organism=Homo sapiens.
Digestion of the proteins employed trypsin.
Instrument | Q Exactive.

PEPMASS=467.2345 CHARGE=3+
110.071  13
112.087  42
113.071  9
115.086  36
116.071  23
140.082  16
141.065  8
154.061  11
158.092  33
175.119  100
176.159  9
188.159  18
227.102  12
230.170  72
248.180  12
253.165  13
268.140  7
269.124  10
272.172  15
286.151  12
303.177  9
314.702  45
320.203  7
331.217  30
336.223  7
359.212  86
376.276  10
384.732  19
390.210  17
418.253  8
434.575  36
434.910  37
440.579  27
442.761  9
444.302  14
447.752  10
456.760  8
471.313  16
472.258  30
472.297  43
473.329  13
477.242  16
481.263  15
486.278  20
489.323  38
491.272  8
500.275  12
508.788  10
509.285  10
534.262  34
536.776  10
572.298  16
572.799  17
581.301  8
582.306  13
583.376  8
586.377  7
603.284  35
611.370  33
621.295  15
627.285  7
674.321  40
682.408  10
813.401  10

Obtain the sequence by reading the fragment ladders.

Charge 3+ and m/z 467.2345 put the neutral mass of the precursor at 1398.682 Da.

y series | from C-terminus | start H2O + H+ (19.018):
y1 175.119: +156.101 = R
y2 303.177: +128.058 = Q
y3 390.210: +87.033 = S
y4 477.242: +87.032 = S
y5 534.262: +57.020 = G
Gap from the last y ion to MH+: 865.43 = an unassigned stretch

Series: b; read from: N-terminus; start: a proton (1.007):
b1 359.212: +358.205 = E with the terminal +229.16
b2 472.297: +113.085 = L/I

b 472.297 plus y 534.262 differs from the neutral mass plus two protons by 394.14 = an unassigned stretch

From these steps alone: (tmt)-EL{394.14}GSSQR. Mass does not tell L from I, so L stands for either.

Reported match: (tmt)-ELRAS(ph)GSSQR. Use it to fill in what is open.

RAS(ph) accounts for the 394.14 gap (calc. 394.137).
The whole peptide comes to 1398.682 Da, against 1398.682 measured.

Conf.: 99%
Labelled peaks:
| m/z | ion |
|---|---|
| 175.119 | y1 |
| 359.212 | b1 |
| 230.170 | intact tag |
| 314.702 | b3²⁺ |
| 472.297 | b2 |
| 112.087 | imm(R-NH3) |
| 674.321 | y7-H3PO4 |
| 434.910 | precursor-H3PO4³⁺ iso1 |
| 434.575 | precursor-H3PO4³⁺ |
| 603.284 | y6-H3PO4 |
| 534.262 | y5 |
| 158.092 | y1-NH3 |
| 611.370 | b3-NH3 |
| 331.217 | a1 |
| 472.258 | y9-H3PO4²⁺ |
| 384.732 | b5-H3PO4²⁺ |
| 390.210 | y3 |
| 477.242 | y4 |
| 444.302 | a2 |
| 500.275 | b8-H3PO4²⁺ |
| 286.151 | y2-NH3 |
| 682.408 | b4-NH3 |
| 303.177 | y2 |
| 456.760 | b7-H3PO4²⁺ |